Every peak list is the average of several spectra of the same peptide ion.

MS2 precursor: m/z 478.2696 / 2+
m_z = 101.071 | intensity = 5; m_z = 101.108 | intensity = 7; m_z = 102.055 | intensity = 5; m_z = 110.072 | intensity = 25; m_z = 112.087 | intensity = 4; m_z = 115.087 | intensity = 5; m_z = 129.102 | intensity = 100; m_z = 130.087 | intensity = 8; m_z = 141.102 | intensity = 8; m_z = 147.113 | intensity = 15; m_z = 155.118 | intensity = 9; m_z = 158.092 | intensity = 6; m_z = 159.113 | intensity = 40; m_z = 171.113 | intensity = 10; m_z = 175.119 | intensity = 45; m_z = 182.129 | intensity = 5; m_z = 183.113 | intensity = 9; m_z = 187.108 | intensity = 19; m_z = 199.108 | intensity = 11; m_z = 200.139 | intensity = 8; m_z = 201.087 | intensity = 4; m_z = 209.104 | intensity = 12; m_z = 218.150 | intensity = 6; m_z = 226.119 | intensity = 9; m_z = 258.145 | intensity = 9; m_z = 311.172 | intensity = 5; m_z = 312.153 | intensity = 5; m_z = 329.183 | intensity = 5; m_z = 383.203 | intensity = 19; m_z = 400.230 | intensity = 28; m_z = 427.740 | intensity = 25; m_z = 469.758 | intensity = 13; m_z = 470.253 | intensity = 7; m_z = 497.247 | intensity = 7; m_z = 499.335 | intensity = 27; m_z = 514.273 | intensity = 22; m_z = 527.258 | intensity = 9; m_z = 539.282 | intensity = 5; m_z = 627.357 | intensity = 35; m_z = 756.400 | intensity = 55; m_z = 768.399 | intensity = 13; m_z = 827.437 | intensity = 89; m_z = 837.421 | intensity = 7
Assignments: 101.071 -> immonium Q; 101.108 -> a1; 102.055 -> immonium E; 112.087 -> immonium R-NH3; 158.092 -> y1-NH3; 175.119 -> y1; 182.129 -> b2-H2O; 183.113 -> b2-NH3; 200.139 -> b2; 201.087 -> AE internal; 226.119 -> PQ internal; 311.172 -> b3-H2O; 312.153 -> b3-NH3; 329.183 -> b3; 383.203 -> y3-NH3; 400.230 -> y3; 469.758 -> precursor-NH3^2+; 470.253 -> precursor-NH3^2+ isotope; 497.247 -> y4-NH3; 514.273 -> y4; 539.282 -> b5-NH3; 627.357 -> y5; 756.400 -> y6; 827.437 -> y7
Suggested sequence: KAELNPQR, 99%
Theoretical neutral mass: 954.5247 Da | Protein match: N-ethylmaleimide reductase (nemA, P77258) | Location: 340-347 | Organism: Escherichia coli

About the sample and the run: The specimen is from Escherichia coli. Fragmentation | HCD.